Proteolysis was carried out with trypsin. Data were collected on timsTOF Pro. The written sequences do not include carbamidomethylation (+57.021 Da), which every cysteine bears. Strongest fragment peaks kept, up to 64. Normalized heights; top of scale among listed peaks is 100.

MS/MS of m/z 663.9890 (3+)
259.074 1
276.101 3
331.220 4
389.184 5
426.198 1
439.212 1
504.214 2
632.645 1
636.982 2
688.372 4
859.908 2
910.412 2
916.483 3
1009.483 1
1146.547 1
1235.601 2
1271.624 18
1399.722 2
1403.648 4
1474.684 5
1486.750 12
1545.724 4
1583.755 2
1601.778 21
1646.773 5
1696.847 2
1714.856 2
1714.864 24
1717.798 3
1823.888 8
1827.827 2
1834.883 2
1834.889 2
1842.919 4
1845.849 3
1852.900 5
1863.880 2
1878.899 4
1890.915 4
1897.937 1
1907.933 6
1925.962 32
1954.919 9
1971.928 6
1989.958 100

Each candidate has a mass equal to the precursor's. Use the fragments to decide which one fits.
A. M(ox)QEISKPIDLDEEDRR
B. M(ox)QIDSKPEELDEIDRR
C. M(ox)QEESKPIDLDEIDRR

B, M(ox)QIDSKPEELDEIDRR. For the b and y ions, the match counts are 4 for A, 12 for B and 6 for C.

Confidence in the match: very strong
Assigned peaks:
  331.220 y2
  688.372 y5
  916.483 y7
  1271.624 y10
  1399.722 y11
  1486.750 y12
  1601.778 y13
  1714.864 y14
  1842.919 y15
  276.101 b2
  389.184 b3
  504.214 b4
  1583.755 y13-H2O
  1696.847 y14-H2O
  259.074 b2-NH3
  1989.958 precursor
Probably co-isolated: AAEATAAGAEHVGADDLYEK, 3+, precursor 663.64. Ions: y8 910.412, y9 1009.483, y10 1146.547, y13 1403.648, y14 1474.684, y15 1545.724, y16 1646.773, y17 1717.798